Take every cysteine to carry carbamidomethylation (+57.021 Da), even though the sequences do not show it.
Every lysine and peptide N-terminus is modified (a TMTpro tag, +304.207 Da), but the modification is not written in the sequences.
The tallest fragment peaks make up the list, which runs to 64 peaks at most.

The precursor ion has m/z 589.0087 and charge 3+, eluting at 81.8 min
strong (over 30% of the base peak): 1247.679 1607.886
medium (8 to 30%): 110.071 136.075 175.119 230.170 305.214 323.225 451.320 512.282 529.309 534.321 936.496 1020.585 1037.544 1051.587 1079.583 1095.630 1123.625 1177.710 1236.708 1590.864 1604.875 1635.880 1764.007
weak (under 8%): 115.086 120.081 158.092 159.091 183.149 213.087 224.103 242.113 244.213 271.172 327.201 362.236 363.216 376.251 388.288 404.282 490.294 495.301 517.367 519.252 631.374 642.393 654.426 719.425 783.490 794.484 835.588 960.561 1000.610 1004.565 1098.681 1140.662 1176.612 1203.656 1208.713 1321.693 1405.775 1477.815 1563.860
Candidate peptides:
1) GRPITMYIPSGIR - confident
Mods: only the fixed ones
Elemental formula: C73[13C]7H134N20[15N]2O20S
Theoretical neutral mass: 1764.0041 Da
Mass error: +0.1 ppm
Explained intensity: 31%
Bond coverage: 9 of 12
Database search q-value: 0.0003
Source protein: Echinoderm microtubule-associated protein-like 3 (Eml3, Q8VC03)
Protein positions: 223-235
Measured neutral mass: 1764.004 Da
Peaks accounted for: 136.075 imm. Y, 158.092 y1-NH3, 175.119 y1, 224.103 internal PSG-H2O, 242.113 internal PSG, 305.214 tag ion, 362.236 b1, 512.282 y5-NH3, 529.309 y5, 642.393 y6, 936.496 y8, 960.561 b6, 1037.544 y9, 1095.630 a7, 1123.625 b7, 1208.713 a8, 1236.708 b8, 1247.679 y11, 1477.815 b11

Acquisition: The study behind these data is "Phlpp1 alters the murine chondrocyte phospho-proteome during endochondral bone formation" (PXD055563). Organism of origin: Mus musculus. Experimental condition: material: chondrocytes; extract: total protein (unenriched); fraction: 01. Proteolysis was carried out with trypsin. What were the spectra measured on? Orbitrap Fusion Lumos.